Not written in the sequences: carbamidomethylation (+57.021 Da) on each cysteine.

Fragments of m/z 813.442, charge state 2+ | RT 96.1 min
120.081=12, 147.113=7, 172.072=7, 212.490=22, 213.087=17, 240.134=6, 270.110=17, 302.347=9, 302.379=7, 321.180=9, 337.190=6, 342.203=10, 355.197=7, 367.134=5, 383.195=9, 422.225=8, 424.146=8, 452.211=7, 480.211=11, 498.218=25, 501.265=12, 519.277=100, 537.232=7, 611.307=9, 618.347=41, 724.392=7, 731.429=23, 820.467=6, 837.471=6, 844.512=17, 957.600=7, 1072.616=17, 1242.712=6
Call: GNPDGLDLLIVPTSSK
Assignment confidence: low, 50%
Alternative assignments: GNPDGLDILIVPTSSK (low, 50%)
The I/L forms fit the peaks equally well.
Neutral mass: 1624.869 Da
Peak labels for the first candidate:
120.081=12 none, 147.113=7 y(1), 172.072=7 b(2), 212.490=22 none, 213.087=17 int. PD, 240.134=6 none, 270.110=17 int. PDG, 302.347=9 none, 302.379=7 none, 321.180=9 y(3), 337.190=6 none, 342.203=10 int. LDL, 355.197=7 none, 367.134=5 none, 383.195=9 int. PDGL, 422.225=8 y(4), 424.146=8 b(5)-NH3, 452.211=7 none, 480.211=11 none, 498.218=25 int. PDGLD, 501.265=12 y(5)-H2O, 519.277=100 y(5), 537.232=7 b(6)-NH3, 611.307=9 int. PDGLDL, 618.347=41 y(6), 724.392=7 none, 731.429=23 y(7), 820.467=6 none, 837.471=6 none, 844.512=17 y(8), 957.600=7 y(9), 1072.616=17 y(10), 1242.712=6 y(12)

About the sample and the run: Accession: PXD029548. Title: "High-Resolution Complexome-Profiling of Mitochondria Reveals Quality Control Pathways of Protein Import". Organism: Saccharomyces cerevisiae. Experimental condition: material: isolated mitochondria; extract: digitonin-solubilised protein complexes, blue native gel slice; fraction: gel slice 113. Cleaved with trypsin. The data come from Orbitrap Exploris 480.